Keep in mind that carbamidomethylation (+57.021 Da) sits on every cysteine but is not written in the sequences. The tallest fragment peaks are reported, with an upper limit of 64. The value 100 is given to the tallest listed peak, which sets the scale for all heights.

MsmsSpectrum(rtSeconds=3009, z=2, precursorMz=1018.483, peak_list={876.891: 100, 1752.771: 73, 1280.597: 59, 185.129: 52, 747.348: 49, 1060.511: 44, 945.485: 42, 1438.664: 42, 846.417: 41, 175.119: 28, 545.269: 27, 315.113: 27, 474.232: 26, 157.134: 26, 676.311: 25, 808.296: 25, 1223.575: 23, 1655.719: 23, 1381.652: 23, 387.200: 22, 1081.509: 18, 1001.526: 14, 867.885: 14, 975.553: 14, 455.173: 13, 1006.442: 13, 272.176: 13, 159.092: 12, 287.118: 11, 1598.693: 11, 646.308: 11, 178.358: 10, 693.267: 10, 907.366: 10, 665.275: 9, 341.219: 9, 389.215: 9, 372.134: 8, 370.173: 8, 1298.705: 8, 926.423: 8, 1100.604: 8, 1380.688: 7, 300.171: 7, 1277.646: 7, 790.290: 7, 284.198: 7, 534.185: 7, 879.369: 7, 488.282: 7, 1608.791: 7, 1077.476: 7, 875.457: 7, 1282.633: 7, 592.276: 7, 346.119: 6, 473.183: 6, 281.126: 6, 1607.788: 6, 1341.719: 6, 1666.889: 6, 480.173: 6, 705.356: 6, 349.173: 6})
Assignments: 175.12 [y1 +R], 387.20 [y3 +PD], 474.23 [y4 +S], 545.27 [y5 +A], 676.31 [y6 +M], 747.35 [y7 +A], 846.42 [y8 +V], 945.49 [y9 +V], 1060.51 [y10 +D], 1223.58 [y11 +Y], 1280.60 [y12 +G], 1381.65 [y13 +T], 1438.66 [y14 +G], 1598.69 [y15 +C], 1655.72 [y16 +G], 1752.77 [y17 +P], 876.89 [y17++], 926.42 [y18++ +V], 185.13 [b2 +AL], 284.20 [b3 +V], 370.17 [y3-NH3], 867.89 [y17-H2O++], 157.13 [a2], 315.11 [int(PGC)], 372.13 [int(PGCG)], 473.18 [int(PGCGT)]
Potential peptides:
1) ALVPGCGTGYDVVAMASPDR (99%)
Modifications: only the fixed ones
Chemical formula: C86H138N24O29S2
Cleavages seen: 17 of 19
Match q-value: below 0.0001
Order not shown by the fragments: A1-L2, P18-D19

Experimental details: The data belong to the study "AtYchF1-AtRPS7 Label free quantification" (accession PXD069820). The biological source of the sample is Arabidopsis thaliana. Enzymatic digestion was performed using trypsin. Setup: Orbitrap Fusion Lumos, HCD.